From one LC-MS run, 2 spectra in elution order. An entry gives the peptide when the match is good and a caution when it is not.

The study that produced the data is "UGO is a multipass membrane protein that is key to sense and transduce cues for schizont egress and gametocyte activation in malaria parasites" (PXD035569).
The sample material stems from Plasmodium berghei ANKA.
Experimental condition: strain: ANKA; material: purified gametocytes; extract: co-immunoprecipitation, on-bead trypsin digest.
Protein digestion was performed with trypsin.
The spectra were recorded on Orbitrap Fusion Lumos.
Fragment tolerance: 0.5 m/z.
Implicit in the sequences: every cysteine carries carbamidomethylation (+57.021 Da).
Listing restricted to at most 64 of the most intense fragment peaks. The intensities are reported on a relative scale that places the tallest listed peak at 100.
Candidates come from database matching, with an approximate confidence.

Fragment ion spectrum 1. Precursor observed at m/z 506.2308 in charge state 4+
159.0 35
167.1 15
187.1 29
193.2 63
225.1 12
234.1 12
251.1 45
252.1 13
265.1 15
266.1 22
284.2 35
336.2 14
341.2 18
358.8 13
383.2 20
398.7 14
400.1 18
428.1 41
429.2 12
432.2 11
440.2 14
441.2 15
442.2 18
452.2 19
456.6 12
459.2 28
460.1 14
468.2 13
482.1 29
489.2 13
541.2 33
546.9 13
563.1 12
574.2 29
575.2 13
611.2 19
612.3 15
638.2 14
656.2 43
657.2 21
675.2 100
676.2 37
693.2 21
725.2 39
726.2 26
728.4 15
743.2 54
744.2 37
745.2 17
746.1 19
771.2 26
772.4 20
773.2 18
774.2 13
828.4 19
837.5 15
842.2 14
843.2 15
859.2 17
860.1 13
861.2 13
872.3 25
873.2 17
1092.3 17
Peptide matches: no reliable match
Measured neutral mass: 2020.894 Da

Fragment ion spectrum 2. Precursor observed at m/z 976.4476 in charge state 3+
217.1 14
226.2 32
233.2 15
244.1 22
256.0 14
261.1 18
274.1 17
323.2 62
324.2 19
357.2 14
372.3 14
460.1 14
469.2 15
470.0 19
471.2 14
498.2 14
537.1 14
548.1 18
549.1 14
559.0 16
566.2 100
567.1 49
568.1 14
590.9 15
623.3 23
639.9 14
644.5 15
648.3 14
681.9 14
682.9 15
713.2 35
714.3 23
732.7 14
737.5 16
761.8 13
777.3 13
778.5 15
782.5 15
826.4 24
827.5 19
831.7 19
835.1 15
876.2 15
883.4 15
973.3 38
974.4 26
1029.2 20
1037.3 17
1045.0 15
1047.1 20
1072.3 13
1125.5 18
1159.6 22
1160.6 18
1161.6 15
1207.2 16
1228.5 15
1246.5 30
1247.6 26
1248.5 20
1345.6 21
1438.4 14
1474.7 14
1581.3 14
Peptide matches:
  CGGDCKPCICTGSEVSSVFIFPPKPK: fairly high, 90%
Precursor error: -9.4 ppm
Bonds covered: 12 of 25
Measured neutral mass: 2926.321 Da
Stretches of unproven order: C1-K6, P7-S13, S17-V18, P25-K26
Peak labels: 244.1 = y2, 372.3 = y3, 469.2 = y4, 566.2 = y5, 713.2 = y6, 357.2 = y6++, 826.4 = y7, 973.3 = y8, 1159.6 = y10, 1246.5 = y11, 1345.6 = y12, 1474.7 = y13, 1125.5 = y20++, 567.1 = y5 isotope, 974.4 = y8 isotope, 1160.6 = y10 isotope, 1247.6 = y11 isotope